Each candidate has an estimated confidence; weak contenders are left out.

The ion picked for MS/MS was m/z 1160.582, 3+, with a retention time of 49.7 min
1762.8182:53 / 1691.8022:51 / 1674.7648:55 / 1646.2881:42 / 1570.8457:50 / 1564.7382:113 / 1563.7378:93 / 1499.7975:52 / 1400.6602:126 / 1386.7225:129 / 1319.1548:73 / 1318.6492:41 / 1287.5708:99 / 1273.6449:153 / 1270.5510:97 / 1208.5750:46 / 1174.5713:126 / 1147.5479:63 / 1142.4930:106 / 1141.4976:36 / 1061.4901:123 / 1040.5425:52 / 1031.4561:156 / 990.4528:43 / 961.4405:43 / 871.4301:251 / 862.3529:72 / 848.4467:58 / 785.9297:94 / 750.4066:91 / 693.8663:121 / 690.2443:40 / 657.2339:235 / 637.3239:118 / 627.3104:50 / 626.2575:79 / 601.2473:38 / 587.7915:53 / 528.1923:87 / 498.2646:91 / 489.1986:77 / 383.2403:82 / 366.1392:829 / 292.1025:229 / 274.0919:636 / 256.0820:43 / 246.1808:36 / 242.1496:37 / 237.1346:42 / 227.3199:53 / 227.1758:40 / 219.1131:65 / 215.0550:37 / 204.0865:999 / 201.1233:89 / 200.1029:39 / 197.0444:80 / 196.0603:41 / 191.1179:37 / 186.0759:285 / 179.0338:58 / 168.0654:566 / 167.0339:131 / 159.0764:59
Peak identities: 201.12 a(2); 246.18 y(2); 383.24 y(3); 489.20 int PFED; 498.26 y(4); 587.79 b(10)++; 601.25 b(5); 626.26 int PFEDH; 627.31 y(5); 637.32 b(11)++; 693.87 b(12)++; 750.41 b(13)++; 785.93 b(14)++; 862.35 b(7); 871.43 y(7); 990.45 b(8); 1031.46 y(8); 1040.54 b(18)++; 1061.49 b(9); 1141.50 y(9)-H2O; 1142.49 y(9)-NH3; 1174.57 b(10); 1270.55 y(10)-NH3; 1273.64 b(11); 1287.57 y(10); 1386.72 b(12); 1400.66 y(11); 1499.80 b(13); 1563.74 y(12); 1564.74 y(12) M+1; 1570.85 b(14); 1674.76 y(13)-NH3; 1691.80 y(13); 1762.82 y(14)
Possible peptides:
1) DLGEE(cam)NFKALVLIAFAQYLQQC(cam)PFEDHVK [30%]
2) DLGE(cam)ENFKALVLIAFAQYLQQC(cam)PFEDHVK [30%]
3) D(cam)LGEENFKALVLIAFAQYLQQC(cam)PFEDHVK [10%]
4) other [30%]
Observed mass: 3478.724 Da

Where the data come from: The sample: material: plasma. Digestion enzyme: trypsin. These are HCD spectra.